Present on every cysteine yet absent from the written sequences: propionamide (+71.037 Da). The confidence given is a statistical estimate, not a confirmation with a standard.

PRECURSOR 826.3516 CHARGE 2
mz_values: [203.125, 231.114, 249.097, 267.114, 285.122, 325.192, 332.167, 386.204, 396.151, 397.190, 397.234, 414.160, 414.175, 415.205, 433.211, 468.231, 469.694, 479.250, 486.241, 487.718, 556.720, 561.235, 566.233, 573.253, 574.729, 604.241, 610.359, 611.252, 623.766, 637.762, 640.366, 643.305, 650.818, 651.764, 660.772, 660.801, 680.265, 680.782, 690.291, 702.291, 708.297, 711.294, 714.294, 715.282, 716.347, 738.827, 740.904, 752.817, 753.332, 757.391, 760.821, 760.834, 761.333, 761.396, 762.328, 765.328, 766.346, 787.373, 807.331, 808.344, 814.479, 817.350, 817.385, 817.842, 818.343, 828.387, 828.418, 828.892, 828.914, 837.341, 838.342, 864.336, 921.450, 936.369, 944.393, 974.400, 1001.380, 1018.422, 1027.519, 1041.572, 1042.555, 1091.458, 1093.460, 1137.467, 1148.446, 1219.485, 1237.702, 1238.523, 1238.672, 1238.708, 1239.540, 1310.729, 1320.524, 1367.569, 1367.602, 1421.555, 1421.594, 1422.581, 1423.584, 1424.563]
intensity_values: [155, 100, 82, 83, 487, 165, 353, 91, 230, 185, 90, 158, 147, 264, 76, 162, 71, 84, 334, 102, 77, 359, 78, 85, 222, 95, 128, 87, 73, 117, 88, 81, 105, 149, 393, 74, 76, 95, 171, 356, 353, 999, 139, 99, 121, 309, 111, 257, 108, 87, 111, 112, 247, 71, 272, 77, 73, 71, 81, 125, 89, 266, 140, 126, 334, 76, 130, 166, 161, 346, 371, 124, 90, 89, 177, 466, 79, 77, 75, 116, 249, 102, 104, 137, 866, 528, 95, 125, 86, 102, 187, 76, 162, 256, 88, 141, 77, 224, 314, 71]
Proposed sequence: MVTTACHEFFEHE - almost certain
Formula: C72H102N18O23S2
Monoisotopic mass: 1650.6807 Da
Bonds covered: 12 of 12
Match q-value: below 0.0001
Protein match: Protein S100-B (S100B, P04271)
Protein positions: 80-92
Identified fragments: b2 (231.114), y2-H2O (267.114), y2 (285.122), b3 (332.167), y3-H2O (396.151), y3 (414.160), int HEF (414.175), b4-H2O (415.205), b4 (433.211), b5-H2O (486.241), y4 (561.235), y8++ (574.729), y10-H2O++ (651.764), y10++ (660.772), y5-H2O (690.291), y11-H2O++ (702.291), y5 (708.297), y11++ (711.294), b12++ (752.817), y12++ (760.834), parent-H2O++ (817.350), parent-NH3++ (817.842), y6 (837.341), y6 13C (838.342), b8 (944.393), y7 (974.400), b9 (1091.458), y8 (1148.446), y9 (1219.485), b10 (1238.523), y10 (1320.524), b11 (1367.569), y11 (1421.594)

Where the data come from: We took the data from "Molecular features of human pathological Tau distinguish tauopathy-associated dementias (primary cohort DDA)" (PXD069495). Origin (species): Homo sapiens. Recorded for this sample: material: cerebral cortex; clinical group: Alzheimer disease; extract: sarkosyl-insoluble fraction. Enzymatic digestion was performed using trypsin. The instrument in this experiment was timsTOF Pro.